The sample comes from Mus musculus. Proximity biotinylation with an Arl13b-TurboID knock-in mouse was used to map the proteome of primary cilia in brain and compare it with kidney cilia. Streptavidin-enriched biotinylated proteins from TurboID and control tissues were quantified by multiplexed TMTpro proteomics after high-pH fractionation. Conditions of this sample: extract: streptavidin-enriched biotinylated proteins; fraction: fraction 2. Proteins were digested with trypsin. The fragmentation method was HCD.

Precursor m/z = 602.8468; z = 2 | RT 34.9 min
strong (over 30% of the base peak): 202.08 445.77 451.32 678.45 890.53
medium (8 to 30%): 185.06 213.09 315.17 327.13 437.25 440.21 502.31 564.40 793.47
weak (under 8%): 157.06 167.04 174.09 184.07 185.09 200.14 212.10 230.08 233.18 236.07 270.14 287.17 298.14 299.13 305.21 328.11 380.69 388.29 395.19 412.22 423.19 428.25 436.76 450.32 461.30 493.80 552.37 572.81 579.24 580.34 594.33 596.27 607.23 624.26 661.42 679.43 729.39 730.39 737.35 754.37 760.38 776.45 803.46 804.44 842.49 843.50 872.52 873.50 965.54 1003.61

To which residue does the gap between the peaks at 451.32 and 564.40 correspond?
The residue matching the gap of 113.08 is leucine or isoleucine (L/I), residue mass 113.08.

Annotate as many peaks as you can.
451.32 = y1 +K(+304.21) | 564.40 = y2 +L | 678.45 = y3 +N | 793.47 = y4 +D | 890.53 = y5 +P | 445.77 = y5(2+) | 1003.61 = y6 +L | 502.31 = y6(2+) | 202.08 = b2 +SN | 315.17 = b3 +L | 412.22 = b4 +P | 754.37 = b7 +DNL | 661.42 = y3-NH3 | 776.45 = y4-NH3 | 872.52 = y5-H2O | 873.50 = y5-NH3 | 436.76 = y5-H2O(2+) | 437.25 = y5-NH3(2+) | 493.80 = y6-NH3(2+) | 184.07 = b2-H2O | 185.06 = b2-NH3 | 298.14 = b3-NH3 | 395.19 = b4-NH3 | 624.26 = b6-NH3 | 737.35 = b7-NH3 | 174.09 = a2 | 287.17 = a3 | 594.33 = precursor-NH3(2+) | 185.09 = internal PD-CO | 213.09 = internal PD | 230.08 = internal DN | 327.13 = internal PDN | 440.21 = internal NLPD | 305.21 = intact tag

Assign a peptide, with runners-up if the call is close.
1. SNLPDNLK(+304.21) (prob. 0.99)

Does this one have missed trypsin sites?
The peptide contains none.